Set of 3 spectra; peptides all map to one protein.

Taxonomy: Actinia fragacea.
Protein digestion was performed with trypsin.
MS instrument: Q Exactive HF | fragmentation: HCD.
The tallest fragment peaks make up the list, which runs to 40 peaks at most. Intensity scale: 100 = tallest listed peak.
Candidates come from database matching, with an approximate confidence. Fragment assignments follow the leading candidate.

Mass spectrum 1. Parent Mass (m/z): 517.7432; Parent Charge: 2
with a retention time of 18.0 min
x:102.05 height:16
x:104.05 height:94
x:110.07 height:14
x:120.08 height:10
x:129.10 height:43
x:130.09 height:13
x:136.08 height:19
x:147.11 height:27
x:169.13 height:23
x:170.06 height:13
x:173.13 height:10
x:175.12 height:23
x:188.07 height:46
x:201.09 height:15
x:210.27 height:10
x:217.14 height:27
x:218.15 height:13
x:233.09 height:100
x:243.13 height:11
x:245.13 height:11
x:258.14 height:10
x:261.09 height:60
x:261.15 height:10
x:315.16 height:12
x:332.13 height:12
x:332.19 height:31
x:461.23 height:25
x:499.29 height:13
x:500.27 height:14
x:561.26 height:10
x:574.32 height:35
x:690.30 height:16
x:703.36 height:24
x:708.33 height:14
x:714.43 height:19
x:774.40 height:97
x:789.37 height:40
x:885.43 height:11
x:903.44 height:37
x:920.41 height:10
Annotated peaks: 102.05 = immonium E | 104.05 = immonium M | 129.10 = y(1)-H2O | 130.09 = y(1)-NH3 | 147.11 = y(1) | 201.09 = internal-EA | 218.15 = y(2) | 233.09 = a(2) | 243.13 = internal-EL | 261.09 = b(2) | 315.16 = y(3)-NH3 | 332.13 = b(3) | 332.19 = y(3) | 461.23 = y(4) | 574.32 = y(5) | 703.36 = y(6) | 774.40 = y(7) | 885.43 = y(8)-H2O | 903.44 = y(8)
Proposed peptide: MEAELENAK
Match confidence: secure
Runners-up: none in contention

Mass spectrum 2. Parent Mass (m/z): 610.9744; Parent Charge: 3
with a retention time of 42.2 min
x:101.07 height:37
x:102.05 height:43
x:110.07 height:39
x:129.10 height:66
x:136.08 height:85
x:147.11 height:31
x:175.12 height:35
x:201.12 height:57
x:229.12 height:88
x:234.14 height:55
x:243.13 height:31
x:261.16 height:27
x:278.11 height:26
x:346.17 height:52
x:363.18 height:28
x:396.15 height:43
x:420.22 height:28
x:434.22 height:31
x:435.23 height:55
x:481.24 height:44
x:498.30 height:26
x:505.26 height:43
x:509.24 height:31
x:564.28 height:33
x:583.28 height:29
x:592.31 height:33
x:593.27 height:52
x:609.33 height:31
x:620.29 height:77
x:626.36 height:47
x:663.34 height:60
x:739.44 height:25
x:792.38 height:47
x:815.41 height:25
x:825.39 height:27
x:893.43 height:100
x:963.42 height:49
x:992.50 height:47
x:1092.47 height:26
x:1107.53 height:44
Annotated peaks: 101.07 = immonium Q | 102.05 = immonium E | 129.10 = y(1)-H2O | 147.11 = y(1) | 234.14 = y(2) | 363.18 = y(3) | 434.22 = y(4) | 498.30 = b(4) | 505.26 = y(5) | 609.33 = b(5)-NH3 | 620.29 = y(6) | 626.36 = b(5) | 739.44 = b(6) | 963.42 = y(9) | 1092.47 = y(10)
Proposed peptide: KQLQQLEDDLDAAESK
Match confidence: secure
Runners-up: none in contention

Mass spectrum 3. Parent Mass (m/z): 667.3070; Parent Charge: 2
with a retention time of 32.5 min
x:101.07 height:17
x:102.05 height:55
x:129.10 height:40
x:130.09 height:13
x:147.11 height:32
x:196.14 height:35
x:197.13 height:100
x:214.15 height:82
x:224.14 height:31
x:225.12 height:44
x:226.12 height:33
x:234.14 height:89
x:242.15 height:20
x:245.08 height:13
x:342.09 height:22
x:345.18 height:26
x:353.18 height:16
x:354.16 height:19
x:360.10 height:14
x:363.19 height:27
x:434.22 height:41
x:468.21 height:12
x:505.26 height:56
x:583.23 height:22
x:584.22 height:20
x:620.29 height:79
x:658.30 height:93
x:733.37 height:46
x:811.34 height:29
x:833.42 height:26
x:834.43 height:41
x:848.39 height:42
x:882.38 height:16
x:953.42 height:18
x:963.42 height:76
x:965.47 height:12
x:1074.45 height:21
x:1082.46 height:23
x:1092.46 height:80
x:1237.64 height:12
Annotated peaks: 101.07 = a(1) | 102.05 = immonium E | 129.10 = y(1)-H2O | 130.09 = y(1)-NH3 | 147.11 = y(1) | 214.15 = a(2) | 224.14 = b(2)-H2O | 225.12 = b(2)-NH3 | 234.14 = y(2) | 242.15 = b(2) | 245.08 = internal-ED | 342.09 = internal-EDD-H2O | 345.18 = y(3)-H2O | 353.18 = b(3)-H2O | 354.16 = b(3)-NH3 | 360.10 = internal-EDD | 363.19 = y(3) | 434.22 = y(4) | 468.21 = b(4)-H2O | 505.26 = y(5) | 583.23 = b(5)-H2O | 584.22 = b(5)-NH3 | 620.29 = y(6) | 658.30 = precursor-H2O(2+) | 733.37 = y(7) | 811.34 = b(7)-H2O | 848.39 = y(8) | 882.38 = b(8)-H2O | 953.42 = b(9)-H2O | 963.42 = y(9) | 1074.45 = y(10)-H2O | 1082.46 = b(10)-H2O | 1092.46 = y(10)
Proposed peptide: QLEDDLDAAESK
Match confidence: secure
Runners-up: none in contention

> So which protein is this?
Tropomyosin-like (LOC116303629, A0A6P8IPS3, Actinia tenebrosa).

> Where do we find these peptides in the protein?
KQLQQLEDDLDAAESK (48-63), QLEDDLDAAESK (52-63), MEAELENAK (214-222).

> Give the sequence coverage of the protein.
A total of 25 of 242 residues (10%).